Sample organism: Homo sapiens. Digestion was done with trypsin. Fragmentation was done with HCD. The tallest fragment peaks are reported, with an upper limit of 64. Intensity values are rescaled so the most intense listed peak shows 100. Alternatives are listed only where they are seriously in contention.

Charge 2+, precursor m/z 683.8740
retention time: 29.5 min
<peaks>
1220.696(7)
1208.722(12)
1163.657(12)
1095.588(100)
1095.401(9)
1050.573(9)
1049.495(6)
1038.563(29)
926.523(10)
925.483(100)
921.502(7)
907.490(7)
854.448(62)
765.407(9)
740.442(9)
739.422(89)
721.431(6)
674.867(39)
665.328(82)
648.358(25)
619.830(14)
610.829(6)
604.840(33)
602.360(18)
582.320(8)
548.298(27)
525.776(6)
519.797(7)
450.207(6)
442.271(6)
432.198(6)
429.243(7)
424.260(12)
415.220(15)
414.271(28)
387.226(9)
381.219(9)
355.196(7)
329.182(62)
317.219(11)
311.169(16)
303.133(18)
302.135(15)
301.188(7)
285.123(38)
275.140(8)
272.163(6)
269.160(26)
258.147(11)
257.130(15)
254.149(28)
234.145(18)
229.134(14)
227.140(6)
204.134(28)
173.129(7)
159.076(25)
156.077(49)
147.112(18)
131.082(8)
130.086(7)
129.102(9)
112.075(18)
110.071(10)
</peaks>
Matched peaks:
| m/z | ion |
|---|---|
| 110.07 | immonium H |
| 129.10 | y1-H2O |
| 130.09 | y1-NH3 |
| 131.08 | a2 |
| 147.11 | y1 |
| 159.08 | b2 |
| 204.13 | y2 |
| 254.15 | b3-H2O |
| 258.15 | int SLG |
| 272.16 | b3 |
| 301.19 | a4 |
| 311.17 | b4-H2O |
| 317.22 | y3 |
| 329.18 | b4 |
| 414.27 | a5 |
| 424.26 | b5-H2O |
| 429.24 | y4-NH3 |
| 442.27 | b5 |
| 519.80 | y9^2+ |
| 525.78 | b10^2+ |
| 548.30 | y10^2+ |
| 582.32 | b11^2+ |
| 602.36 | y5 |
| 604.84 | y11^2+ |
| 610.83 | b12^2+ |
| 648.36 | y12^2+ |
| 674.87 | precursor-H2O^2+ |
| 739.42 | y6 |
| 854.45 | y7 |
| 907.49 | y8-H2O |
| 921.50 | b9 |
| 925.48 | y8 |
| 1038.56 | y9 |
| 1095.59 | y10 |
Rank 1: ASLGLADHRELGK
ID confidence: 0.99
PTMs: none; Chemical formula: C58H99N19O19; Precursor mass error: -2.2 ppm; Intensity explained: 65%; Bonds covered: 12 of 12; Protein: Nck-associated protein 1 (NCKAP1, Q9Y2A7); Protein positions: 502-514; Organism: Homo sapiens; Measured neutral mass: 1365.733 Da